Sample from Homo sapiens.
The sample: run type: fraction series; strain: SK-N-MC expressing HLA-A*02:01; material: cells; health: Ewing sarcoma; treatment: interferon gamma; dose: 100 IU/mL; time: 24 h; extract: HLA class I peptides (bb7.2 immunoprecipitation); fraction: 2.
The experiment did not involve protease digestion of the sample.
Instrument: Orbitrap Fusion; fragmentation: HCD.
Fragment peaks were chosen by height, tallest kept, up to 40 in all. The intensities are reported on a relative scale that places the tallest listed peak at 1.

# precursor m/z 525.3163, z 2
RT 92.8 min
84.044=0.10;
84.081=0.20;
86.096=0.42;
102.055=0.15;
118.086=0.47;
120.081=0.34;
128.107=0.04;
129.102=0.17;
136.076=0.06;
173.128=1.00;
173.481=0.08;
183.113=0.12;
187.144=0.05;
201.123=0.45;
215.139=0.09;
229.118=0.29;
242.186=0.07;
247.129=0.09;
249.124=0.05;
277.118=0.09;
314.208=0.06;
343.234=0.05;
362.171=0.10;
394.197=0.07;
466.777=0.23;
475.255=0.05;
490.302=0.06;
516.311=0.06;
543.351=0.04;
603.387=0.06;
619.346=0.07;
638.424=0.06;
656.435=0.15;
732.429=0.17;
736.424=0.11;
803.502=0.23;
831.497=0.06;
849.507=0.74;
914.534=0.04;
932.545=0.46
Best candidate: SILKTLFEV
Probability correct: 0.99
Lower-ranked matches: nothing close
Chemical formula: C50H84N10O14; Theoretical neutral mass: 1048.6168 Da; Error: +1.1 ppm; Backbone bonds with an ion: 6 of 8; Source protein: Lateral signaling target protein 2 homolog (ZFYVE28, Q9HCC9); Residues: 751-759; Observed mass: 1048.618 Da; Stretches of unproven order: S1-I2, K4-T5
Labelled peaks: 118.086 y1 +V; 247.129 y2 +E; 394.197 y3 +F; 736.424 y6 +KTL; 849.507 y7 +L; 201.123 b2 +SI; 314.208 b3 +L; 543.351 b5 +KT; 656.435 b6 +L; 803.502 b7 +F; 932.545 b8 +E; 466.777 b8(2+); 229.118 y2-18; 831.497 y7-18; 183.113 b2-18; 638.424 b6-18; 914.534 b8-18; 173.128 a2; 516.311 prec-18(2+); 187.144 int TL-28; 215.139 int TL; 242.186 int LK; 249.124 int FE-28; 277.118 int FE; 343.234 int LKT; 490.302 int KTLF; 84.044 immonium E-18; 84.081 immonium K-17; 86.096 immonium L/I; 102.055 immonium E; 120.081 immonium F